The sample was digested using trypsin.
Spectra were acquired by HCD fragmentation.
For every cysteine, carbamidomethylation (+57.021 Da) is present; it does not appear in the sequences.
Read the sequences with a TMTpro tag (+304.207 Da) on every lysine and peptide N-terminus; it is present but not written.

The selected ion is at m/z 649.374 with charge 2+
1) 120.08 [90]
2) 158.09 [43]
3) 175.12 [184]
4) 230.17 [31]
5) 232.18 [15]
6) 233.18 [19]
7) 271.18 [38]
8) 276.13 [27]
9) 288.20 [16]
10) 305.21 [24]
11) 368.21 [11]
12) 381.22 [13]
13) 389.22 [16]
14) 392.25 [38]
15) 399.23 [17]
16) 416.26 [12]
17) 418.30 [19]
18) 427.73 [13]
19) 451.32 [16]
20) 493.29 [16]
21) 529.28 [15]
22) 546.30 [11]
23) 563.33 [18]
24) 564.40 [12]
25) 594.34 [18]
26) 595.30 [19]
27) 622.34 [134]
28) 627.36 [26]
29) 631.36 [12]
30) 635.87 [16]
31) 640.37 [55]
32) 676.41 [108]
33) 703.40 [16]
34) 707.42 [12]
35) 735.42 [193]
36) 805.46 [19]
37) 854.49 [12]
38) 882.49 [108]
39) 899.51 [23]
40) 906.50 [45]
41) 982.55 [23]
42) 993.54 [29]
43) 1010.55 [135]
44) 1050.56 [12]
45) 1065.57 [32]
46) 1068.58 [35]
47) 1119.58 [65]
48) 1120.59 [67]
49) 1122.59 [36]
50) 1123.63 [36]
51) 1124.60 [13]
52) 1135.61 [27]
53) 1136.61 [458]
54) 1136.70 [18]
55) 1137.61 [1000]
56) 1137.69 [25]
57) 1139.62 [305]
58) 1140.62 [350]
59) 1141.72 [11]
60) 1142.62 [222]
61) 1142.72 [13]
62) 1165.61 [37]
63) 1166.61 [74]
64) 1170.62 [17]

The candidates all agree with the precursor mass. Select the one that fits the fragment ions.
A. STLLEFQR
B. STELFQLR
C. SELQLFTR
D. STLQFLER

Selected: B, STELFQLR. Matched b and y ions by option: 6 for A, 14 for B, 4 for C and 6 for D.

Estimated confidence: firm, 99%
Interpreted peaks: 735.42 b4; 175.12 y1; 1010.55 b6; 622.34 b3; 882.49 b5; 676.41 y5; 120.08 imm. F; 640.37 prec-H2O 2+; 906.50 y7; 158.09 y1-NH3; 392.25 b1; 271.18 y2-NH3; 1123.63 b7; 305.21 intact tag; 982.55 a6; 805.46 y6; 563.33 y4; 594.34 a3; 399.23 y3-NH3; 389.22 int. LFQ; 288.20 y2; 493.29 b2; 854.49 a5; 416.26 y3; 707.42 a4; 546.30 y4-NH3